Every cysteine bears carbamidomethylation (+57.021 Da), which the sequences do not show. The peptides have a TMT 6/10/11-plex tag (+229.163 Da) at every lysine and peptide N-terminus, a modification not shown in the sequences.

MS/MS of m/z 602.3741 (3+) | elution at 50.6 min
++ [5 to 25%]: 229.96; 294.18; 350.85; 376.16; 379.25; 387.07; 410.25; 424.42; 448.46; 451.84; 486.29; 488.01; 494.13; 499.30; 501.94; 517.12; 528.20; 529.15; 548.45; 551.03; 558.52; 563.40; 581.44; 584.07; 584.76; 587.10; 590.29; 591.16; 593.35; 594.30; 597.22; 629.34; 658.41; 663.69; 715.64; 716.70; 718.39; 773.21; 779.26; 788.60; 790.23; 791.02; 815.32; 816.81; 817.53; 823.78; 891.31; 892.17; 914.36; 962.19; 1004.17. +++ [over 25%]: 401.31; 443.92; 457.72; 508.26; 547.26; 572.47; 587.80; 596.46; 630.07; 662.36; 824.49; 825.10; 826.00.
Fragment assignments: 376.16 y1 +K | 547.26 y3 +GN | 662.36 y4 +D | 790.23 y5 +Q | 891.31 y6 +T | 294.18 b1^2 +K | 350.85 b2^2 +L | 401.31 b3^2 +T | 457.72 b4^2 +I | 508.26 b5^2 +T | 572.47 b6^2 +Q | 630.07 b7^2 +D | 658.41 b8^2 +G | 715.64 b9^2 +N | 499.30 b5-18^2 | 563.40 b6-18^2 | 596.46 precursor-18^3 | 548.45 y3 isotope | 892.17 y6 isotope
Best match: KLTITQDGNK - 99%
Formula: C71[13C]12H144N17[15N]3O23
Theoretical neutral mass: 1804.1027 Da
Precursor error: -1.2 ppm
Share of listed intensity explained: 50%
Bond coverage: 9 of 9
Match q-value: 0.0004
From protein: Fatty acid-binding protein, intestinal (Fabp2, P55050)
Order taken from the database: none

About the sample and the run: Material from Mus musculus was analysed. Gnotobiotic mice were colonized with a bacterial consortium, a fungal consortium, both, or kept germ-free to study how gut fungi change the host proteome. Jejunal tissue was analysed with TMT 6-plex labelling, with several samples mixed in each run. Experimental condition: material: jejunal tissue. Enzyme used for proteolysis: trypsin. MS instrument: Orbitrap Fusion Lumos | fragmentation: CID. Expect fragment mass errors of up to 0.5 m/z.